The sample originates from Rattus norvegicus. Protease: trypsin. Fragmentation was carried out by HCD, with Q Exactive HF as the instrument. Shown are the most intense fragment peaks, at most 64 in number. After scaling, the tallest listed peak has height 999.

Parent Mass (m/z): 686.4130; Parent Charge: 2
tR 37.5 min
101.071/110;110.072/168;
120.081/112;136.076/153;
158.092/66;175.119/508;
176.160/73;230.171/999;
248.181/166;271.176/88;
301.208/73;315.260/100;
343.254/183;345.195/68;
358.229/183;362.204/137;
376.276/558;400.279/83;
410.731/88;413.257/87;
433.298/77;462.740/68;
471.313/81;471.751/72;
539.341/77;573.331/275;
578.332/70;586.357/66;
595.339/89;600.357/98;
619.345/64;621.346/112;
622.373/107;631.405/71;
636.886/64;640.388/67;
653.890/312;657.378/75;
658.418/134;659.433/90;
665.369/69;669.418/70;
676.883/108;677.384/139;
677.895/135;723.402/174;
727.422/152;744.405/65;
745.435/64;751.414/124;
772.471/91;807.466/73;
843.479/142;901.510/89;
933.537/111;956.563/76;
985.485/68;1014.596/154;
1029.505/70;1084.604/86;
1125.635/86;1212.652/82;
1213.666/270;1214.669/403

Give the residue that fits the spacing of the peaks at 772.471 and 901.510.
Between the peaks lies a gap of 129.039, matching glutamate (E), for which the residue mass is 129.043.

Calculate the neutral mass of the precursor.
1370.811 Da [(m/z − 1.00728) × 2].

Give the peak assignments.
* 175.119 = y1
* 772.471 = y7
* 901.510 = y8
* 1014.596 = y9
* 358.229 = b1
* 471.313 = b2
* 600.357 = b3
* 744.405 = b5
* 843.479 = b6
* 956.563 = b7
* 158.092 = y1-NH3
* 271.176 = y2-NH3
* 677.895 = precursor-NH3²⁺
* 101.071 = imm Q
* 230.171 = cleaved tag

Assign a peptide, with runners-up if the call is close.
[+229.1629]-QLESGVLQIR 99%
Probably mixed in: [+229.1629]-HLDQPLPTSISTYK[+229.1629], 3+, precursor 686.73. Ions: y1 376.276, y2 539.341, b3 595.339, y3 640.388, b4 723.402, y4 727.422, b6 933.537, y8 1125.635